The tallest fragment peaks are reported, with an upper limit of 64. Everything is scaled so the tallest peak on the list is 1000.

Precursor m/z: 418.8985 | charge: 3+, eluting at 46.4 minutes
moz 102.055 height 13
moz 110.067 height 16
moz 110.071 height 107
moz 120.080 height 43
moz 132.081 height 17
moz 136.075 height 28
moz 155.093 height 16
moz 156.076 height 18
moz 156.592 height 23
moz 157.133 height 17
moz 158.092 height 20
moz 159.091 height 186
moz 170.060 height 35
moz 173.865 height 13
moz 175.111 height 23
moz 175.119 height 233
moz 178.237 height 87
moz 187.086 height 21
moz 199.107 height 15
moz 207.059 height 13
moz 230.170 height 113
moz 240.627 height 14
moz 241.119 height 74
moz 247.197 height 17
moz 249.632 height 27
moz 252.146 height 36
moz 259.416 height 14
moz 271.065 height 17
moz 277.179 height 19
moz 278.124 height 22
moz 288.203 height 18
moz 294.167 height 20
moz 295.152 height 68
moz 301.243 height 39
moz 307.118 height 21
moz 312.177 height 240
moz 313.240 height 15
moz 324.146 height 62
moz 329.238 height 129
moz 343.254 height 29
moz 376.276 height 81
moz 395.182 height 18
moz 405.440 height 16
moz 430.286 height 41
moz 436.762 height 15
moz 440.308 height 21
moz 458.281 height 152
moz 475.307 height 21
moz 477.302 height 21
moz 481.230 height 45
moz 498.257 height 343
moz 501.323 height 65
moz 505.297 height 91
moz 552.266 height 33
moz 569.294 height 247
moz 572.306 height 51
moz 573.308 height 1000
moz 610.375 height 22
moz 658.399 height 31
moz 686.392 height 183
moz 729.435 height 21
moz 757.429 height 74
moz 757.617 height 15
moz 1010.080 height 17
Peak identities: {"175.119": "y1 +R", "312.177": "y2 +H", "156.592": "y2^2", "498.257": "y3 +W", "249.632": "y3^2", "569.294": "y4 +A", "329.238": "b1 +(+229.16)-V", "458.281": "b2 +E", "573.308": "b3 +D", "686.392": "b4 +L", "757.429": "b5 +A", "158.092": "y1-NH3", "294.167": "y2-H2O", "295.152": "y2-NH3", "481.230": "y3-NH3", "241.119": "y3-NH3^2", "552.266": "y4-NH3", "301.243": "a1", "430.286": "a2", "658.399": "a4", "729.435": "a5", "324.146": "internal WH", "395.182": "internal AWH", "102.055": "immonium E", "110.071": "immonium H", "159.091": "immonium W", "230.170": "tag ion"}
Possible sequences:
1) (+229.16)-VEDLAWHR 0.99
Molecular formula: C54[13C]4H88N15[15N]O15; Error: +1.4 ppm; Matched intensity: 78%; Cleavages seen: 7 of 7; Protein match: LIM and cysteine rich domains 1 (LMCD1, A0ABI7VXJ9); Location: 321-328; Taxon: Felis catus; Neutral mass: 1253.674 Da; Order taken from the database: none

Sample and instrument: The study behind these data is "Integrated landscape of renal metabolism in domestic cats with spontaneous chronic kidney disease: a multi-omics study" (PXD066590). The sample was prepared from Felis catus. Recorded for this sample: material: kidney medulla. The peptides come from proteins digested with trypsin. The instrument in this experiment was Orbitrap Fusion Lumos.